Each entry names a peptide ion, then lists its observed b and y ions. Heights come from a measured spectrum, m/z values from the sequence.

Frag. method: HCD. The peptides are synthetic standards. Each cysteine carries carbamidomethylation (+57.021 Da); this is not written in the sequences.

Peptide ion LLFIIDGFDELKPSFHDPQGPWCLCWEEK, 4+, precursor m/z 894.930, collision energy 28
m/z:147.113 i:13 label:y1
m/z:227.175 i:100 label:b2
m/z:276.155 i:11 label:y2
m/z:374.244 i:54 label:b3
m/z:405.198 i:8 label:y3
m/z:487.328 i:10 label:b4
m/z:591.277 i:9 label:y4
m/z:654.281 i:3 label:y9 2+
m/z:738.381 i:4 label:b19 3+
m/z:795.347 i:36 label:y12 2+
m/z:852.861 i:4 label:y13 2+
m/z:864.392 i:10 label:y6
m/z:886.730 i:3 label:y21 3+
m/z:954.760 i:7 label:y23 3+
m/z:993.102 i:13 label:y24 3+
m/z:1024.423 i:7 label:y7
m/z:1030.797 i:23 label:y25 3+
m/z:1034.556 i:6 label:b9
m/z:1086.967 i:29 label:y17 2+
m/z:1117.514 i:17 label:y27 3+
m/z:1135.578 i:6 label:b20 2+
m/z:1307.555 i:11 label:y9
m/z:1329.591 i:4 label:y21 2+
m/z:1364.576 i:14 label:y10
m/z:1489.150 i:11 label:y24 2+
m/z:1545.692 i:6 label:y25 2+
m/z:1589.688 i:23 label:y12

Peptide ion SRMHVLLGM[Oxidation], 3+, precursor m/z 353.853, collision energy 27
m/z:166.053 i:26 label:y1
m/z:223.075 i:7 label:y2
m/z:244.140 i:12 label:b2
m/z:256.624 i:42 label:b4 2+
m/z:306.158 i:52 label:b5 2+
m/z:362.700 i:40 label:b6 2+
m/z:375.181 i:12 label:b3
m/z:419.242 i:6 label:b7 2+
m/z:447.753 i:11 label:b8 2+
m/z:512.240 i:100 label:b4
m/z:611.308 i:42 label:b5
m/z:724.392 i:17 label:b6

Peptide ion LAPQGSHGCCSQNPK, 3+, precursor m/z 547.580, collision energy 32
m/z:147.113 i:2 label:y1
m/z:185.128 i:18 label:b2
m/z:244.166 i:14 label:y2
m/z:358.208 i:3 label:y3
m/z:367.169 i:1 label:y6 2+
m/z:447.184 i:1 label:y7 2+
m/z:475.695 i:2 label:y8 2+
m/z:544.224 i:4 label:y9 2+
m/z:573.299 i:6 label:y5
m/z:616.251 i:30 label:y11 2+
m/z:680.280 i:15 label:y12 2+
m/z:728.806 i:100 label:y13 2+
m/z:733.330 i:8 label:y6
m/z:764.325 i:12 label:y14 2+
m/z:893.360 i:2 label:y7
m/z:950.382 i:8 label:y8
m/z:1231.494 i:3 label:y11

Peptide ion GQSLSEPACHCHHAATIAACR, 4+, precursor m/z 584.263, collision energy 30
m/z:175.119 i:3 label:y1
m/z:186.087 i:51 label:b2
m/z:273.119 i:16 label:b3
m/z:406.187 i:8 label:y3
m/z:477.224 i:22 label:y4
m/z:485.748 i:12 label:y9 2+
m/z:522.227 i:3 label:y13 3+
m/z:554.277 i:4 label:y10 2+
m/z:578.257 i:100 label:y15 3+
m/z:590.308 i:7 label:y5
m/z:621.272 i:7 label:y16 3+
m/z:634.293 i:9 label:y11 2+
m/z:650.282 i:51 label:y17 3+
m/z:687.977 i:28 label:y18 3+
m/z:691.356 i:20 label:y6
m/z:702.822 i:11 label:y12 2+
m/z:716.988 i:56 label:y19 3+
m/z:762.393 i:18 label:y7
m/z:770.368 i:4 label:b8
m/z:782.838 i:9 label:y13 2+
m/z:818.356 i:11 label:y14 2+
m/z:833.430 i:14 label:y8
m/z:866.883 i:82 label:y15 2+
m/z:931.404 i:5 label:y16 2+
m/z:974.920 i:25 label:y17 2+

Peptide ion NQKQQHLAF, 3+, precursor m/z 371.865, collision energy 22
m/z:166.086 i:100 label:y1
m/z:237.123 i:13 label:y2
m/z:243.109 i:13 label:b2
m/z:314.164 i:9 label:b5 2+
m/z:371.204 i:5 label:b3
m/z:372.195 i:40 label:y6 2+
m/z:382.694 i:21 label:b6 2+
m/z:436.243 i:20 label:y7 2+
m/z:439.236 i:30 label:b7 2+
m/z:474.754 i:50 label:b8 2+
m/z:487.266 i:2 label:y4
m/z:500.272 i:9 label:y8 2+
m/z:615.325 i:2 label:y5
m/z:627.321 i:3 label:b5
m/z:743.383 i:3 label:y6
m/z:764.380 i:5 label:b6

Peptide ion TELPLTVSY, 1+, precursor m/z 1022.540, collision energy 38
m/z:182.081 i:9 label:y1
m/z:231.098 i:100 label:b2
m/z:269.113 i:33 label:y2
m/z:344.182 i:23 label:b3
m/z:368.182 i:21 label:y3
m/z:441.234 i:16 label:b4
m/z:469.229 i:1 label:y4
m/z:554.318 i:1 label:b5
m/z:582.313 i:1 label:y5
m/z:655.366 i:1 label:b6
m/z:679.366 i:3 label:y6
m/z:754.435 i:1 label:b7

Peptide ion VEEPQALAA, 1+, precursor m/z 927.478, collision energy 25
m/z:161.092 i:1 label:y2
m/z:229.118 i:3 label:b2
m/z:274.176 i:1 label:y3
m/z:345.213 i:1 label:y4
m/z:358.161 i:6 label:b3
m/z:455.214 i:2 label:b4
m/z:473.272 i:1 label:y5
m/z:570.325 i:100 label:y6
m/z:583.272 i:13 label:b5
m/z:654.309 i:60 label:b6
m/z:699.367 i:11 label:y7
m/z:767.393 i:93 label:b7
m/z:828.410 i:1 label:y8
m/z:838.430 i:60 label:b8

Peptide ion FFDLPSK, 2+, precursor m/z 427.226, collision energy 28
m/z:147.113 i:6 label:y1
m/z:234.145 i:7 label:y2
m/z:295.144 i:15 label:b2
m/z:331.198 i:89 label:y3
m/z:353.692 i:4 label:y6 2+
m/z:410.171 i:14 label:b3
m/z:444.282 i:33 label:y4
m/z:523.255 i:1 label:b4
m/z:559.309 i:100 label:y5
m/z:706.377 i:68 label:y6

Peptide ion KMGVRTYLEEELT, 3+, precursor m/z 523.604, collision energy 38
m/z:120.066 i:100 label:y1
m/z:233.150 i:9 label:y2
m/z:418.726 i:3 label:b7 2+
m/z:475.268 i:7 label:b8 2+
m/z:539.789 i:22 label:b9 2+
m/z:572.334 i:2 label:b5
m/z:604.311 i:21 label:b10 2+
m/z:668.832 i:9 label:b11 2+
m/z:673.381 i:3 label:b6
m/z:836.445 i:6 label:b7
m/z:1078.571 i:15 label:b9
m/z:1207.614 i:9 label:b10
m/z:1336.657 i:4 label:b11

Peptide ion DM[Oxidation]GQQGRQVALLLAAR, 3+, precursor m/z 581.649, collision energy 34
m/z:175.119 i:11 label:y1
m/z:246.156 i:3 label:y2
m/z:263.070 i:15 label:b2
m/z:317.193 i:13 label:y3
m/z:320.091 i:3 label:b3
m/z:395.169 i:2 label:b7 2+
m/z:430.277 i:31 label:y4
m/z:448.150 i:3 label:b4
m/z:459.198 i:10 label:b8 2+
m/z:508.733 i:5 label:b9 2+
m/z:543.361 i:30 label:y5
m/z:544.251 i:6 label:b10 2+
m/z:555.859 i:2 label:y10 2+
m/z:576.208 i:1 label:b5
m/z:584.370 i:18 label:y11 2+
m/z:600.793 i:3 label:b11 2+
m/z:648.399 i:22 label:y12 2+
m/z:656.445 i:29 label:y6
m/z:712.428 i:11 label:y13 2+
m/z:727.482 i:31 label:y7
m/z:740.939 i:100 label:y14 2+
m/z:749.396 i:1 label:b14 2+
m/z:789.331 i:3 label:b7
m/z:826.551 i:4 label:y8
m/z:917.389 i:4 label:b8
m/z:954.609 i:2 label:y9
m/z:1016.458 i:1 label:b9
m/z:1087.495 i:4 label:b10
m/z:1200.579 i:1 label:b11

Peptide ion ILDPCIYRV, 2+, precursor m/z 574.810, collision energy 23
m/z:118.086 i:1 label:y1
m/z:227.175 i:40 label:b2
m/z:274.187 i:3 label:y2
m/z:342.202 i:47 label:b3
m/z:355.686 i:2 label:y5 2+
m/z:404.213 i:61 label:y6 2+
m/z:437.251 i:8 label:y3
m/z:439.255 i:1 label:b4
m/z:461.726 i:38 label:y7 2+
m/z:516.271 i:3 label:b8 2+
m/z:518.268 i:3 label:y8 2+
m/z:550.335 i:3 label:y4
m/z:599.286 i:1 label:b5
m/z:710.365 i:5 label:y5
m/z:712.370 i:2 label:b6
m/z:807.418 i:100 label:y6
m/z:875.433 i:1 label:b7
m/z:922.445 i:88 label:y7
m/z:1035.529 i:13 label:y8

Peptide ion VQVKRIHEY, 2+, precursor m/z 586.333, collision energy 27
m/z:182.081 i:2 label:y1
m/z:228.134 i:40 label:b2
m/z:311.124 i:5 label:y2
m/z:327.203 i:9 label:b3
m/z:431.275 i:45 label:b7 2+
m/z:448.183 i:12 label:y3
m/z:472.769 i:23 label:y7 2+
m/z:495.796 i:100 label:b8 2+
m/z:536.799 i:29 label:y8 2+
m/z:561.267 i:3 label:y4
m/z:611.399 i:9 label:b5
m/z:717.368 i:12 label:y5
m/z:724.483 i:11 label:b6
m/z:845.463 i:23 label:y6
m/z:861.542 i:24 label:b7
m/z:944.531 i:55 label:y7
m/z:1072.590 i:2 label:y8

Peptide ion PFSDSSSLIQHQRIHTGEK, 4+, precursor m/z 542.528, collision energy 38
m/z:147.113 i:63 label:y1
m/z:245.128 i:62 label:b2
m/z:276.155 i:7 label:y2
m/z:332.160 i:26 label:b3
m/z:333.177 i:60 label:y3
m/z:434.225 i:100 label:y4
m/z:447.187 i:67 label:b4
m/z:484.767 i:19 label:y8 2+
m/z:534.219 i:17 label:b5
m/z:545.297 i:20 label:y14 3+
m/z:553.297 i:92 label:y9 2+
m/z:571.283 i:39 label:y5
m/z:617.326 i:48 label:y10 2+
m/z:673.868 i:79 label:y11 2+
m/z:684.367 i:17 label:y6
m/z:708.284 i:12 label:b7
m/z:730.410 i:33 label:y12 2+
m/z:773.926 i:44 label:y13 2+
m/z:817.442 i:27 label:y14 2+
m/z:840.469 i:54 label:y7
m/z:860.958 i:37 label:y15 2+
m/z:918.472 i:25 label:y16 2+
m/z:961.988 i:14 label:y17 2+
m/z:968.527 i:42 label:y8
m/z:1105.586 i:52 label:y9
m/z:1233.645 i:21 label:y10
m/z:1346.729 i:4 label:y11